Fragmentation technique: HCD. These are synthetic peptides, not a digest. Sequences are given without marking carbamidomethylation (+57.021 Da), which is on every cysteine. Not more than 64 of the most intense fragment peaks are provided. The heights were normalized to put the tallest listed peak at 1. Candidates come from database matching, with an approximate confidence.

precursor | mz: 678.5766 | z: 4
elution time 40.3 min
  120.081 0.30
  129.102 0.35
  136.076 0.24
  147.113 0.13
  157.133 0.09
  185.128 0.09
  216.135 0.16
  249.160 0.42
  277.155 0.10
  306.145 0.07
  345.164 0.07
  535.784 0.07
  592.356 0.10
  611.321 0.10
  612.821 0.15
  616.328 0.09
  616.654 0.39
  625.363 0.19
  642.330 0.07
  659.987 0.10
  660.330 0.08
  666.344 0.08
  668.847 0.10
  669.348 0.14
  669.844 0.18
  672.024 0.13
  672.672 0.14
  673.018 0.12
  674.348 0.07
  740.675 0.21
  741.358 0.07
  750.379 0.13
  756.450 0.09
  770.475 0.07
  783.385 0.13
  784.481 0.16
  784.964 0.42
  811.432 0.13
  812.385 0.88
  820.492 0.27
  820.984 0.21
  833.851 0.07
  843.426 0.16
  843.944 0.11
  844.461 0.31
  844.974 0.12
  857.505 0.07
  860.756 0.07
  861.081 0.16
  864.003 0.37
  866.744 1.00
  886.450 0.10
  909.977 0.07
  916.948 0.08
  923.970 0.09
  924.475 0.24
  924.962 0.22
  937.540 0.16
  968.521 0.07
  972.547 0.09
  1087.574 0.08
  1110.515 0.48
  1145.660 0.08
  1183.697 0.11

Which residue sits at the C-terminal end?
That is lysine (K).

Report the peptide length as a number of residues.
22 residues long.

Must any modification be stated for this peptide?
No modifications to list.

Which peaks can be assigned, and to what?
147.113 y1 +K
770.475 y7
857.505 y8 +S
972.547 y9 +D
1087.574 y10 +D
612.821 y11^2 +H
750.379 y13^2 +FQ
843.426 y14^2 +W
924.962 y15^2 +Y
1110.515 y18^2 +PCN
740.675 y18^3
783.385 y19^3 +K
812.385 y20^3 +S
866.744 y21^3 +Y
277.155 b2 +IY
129.102 y1-18
741.358 y13-18^2
249.160 a2
216.135 internal SK
120.081 imm. F
136.076 imm. Y

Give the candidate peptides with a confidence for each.
IYSKPCNYWFQHDDSPSLNIVK
Reliability: confident, 99%

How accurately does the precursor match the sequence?
Compared with the calculated m/z (678.5785), the error amounts to -2.8 ppm.